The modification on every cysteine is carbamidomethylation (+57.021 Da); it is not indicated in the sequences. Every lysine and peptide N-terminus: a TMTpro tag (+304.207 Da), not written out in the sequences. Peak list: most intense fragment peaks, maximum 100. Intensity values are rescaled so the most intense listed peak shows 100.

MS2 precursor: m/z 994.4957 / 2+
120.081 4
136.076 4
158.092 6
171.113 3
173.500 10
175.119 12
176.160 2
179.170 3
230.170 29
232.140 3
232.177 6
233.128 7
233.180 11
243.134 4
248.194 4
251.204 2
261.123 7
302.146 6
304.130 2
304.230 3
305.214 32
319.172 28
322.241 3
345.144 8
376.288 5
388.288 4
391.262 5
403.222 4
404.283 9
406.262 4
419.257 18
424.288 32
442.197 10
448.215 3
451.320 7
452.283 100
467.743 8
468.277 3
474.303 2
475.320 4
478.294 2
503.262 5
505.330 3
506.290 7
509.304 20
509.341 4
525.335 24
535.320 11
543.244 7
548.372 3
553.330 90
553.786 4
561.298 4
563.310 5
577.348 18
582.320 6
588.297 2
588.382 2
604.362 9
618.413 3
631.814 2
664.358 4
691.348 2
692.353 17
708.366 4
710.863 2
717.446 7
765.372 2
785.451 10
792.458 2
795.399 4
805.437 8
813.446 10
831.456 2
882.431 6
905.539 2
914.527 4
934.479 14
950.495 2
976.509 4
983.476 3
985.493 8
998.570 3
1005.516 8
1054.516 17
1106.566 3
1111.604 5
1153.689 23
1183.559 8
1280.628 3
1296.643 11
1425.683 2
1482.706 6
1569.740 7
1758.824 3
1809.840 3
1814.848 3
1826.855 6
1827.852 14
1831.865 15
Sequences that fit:
- NSGELEATSSFLESGR [confident]
Chemical formula: C77[13C]7H135N21[15N]2O32; Monoisotopic mass: 1986.9819 Da; Mass error: -2.5 ppm; Bonds covered: 15 of 15; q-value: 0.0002; Taxon: Rattus norvegicus; Stretches of unproven order: none
Annotation:
y_1 175.119
y_2 232.140
y_3 319.172
y_4 448.215
y_5 561.298
y_6 708.366
y_7 795.399
y_8 882.431
y_9 983.476
y_10 1054.516
y_11 1183.559
y_12 1296.643
y_13 1425.683
y_14 1482.706
y_15 1569.740
b_1 419.257
b_2 506.290
b_3 563.310
b_4 692.353
b_5 805.437
b_6 934.479
b_7 1005.516
b_8 1106.566
b_10 1280.628
y_1-17 158.092
y_3-17 302.146
a_1 391.262
a_2 478.294
a_3 535.320
a_4 664.358
parent-18^2+ 985.493
F immonium 120.081
whole tag 305.214

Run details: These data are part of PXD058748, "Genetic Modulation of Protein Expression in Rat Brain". Taxon: Rattus norvegicus. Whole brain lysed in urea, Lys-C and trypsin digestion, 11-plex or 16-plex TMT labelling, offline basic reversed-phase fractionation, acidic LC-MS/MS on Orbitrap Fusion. Sample conditions: material: whole brain. Proteins were proteolysed with trypsin. Fragmentation by HCD; spectra measured on Orbitrap Fusion.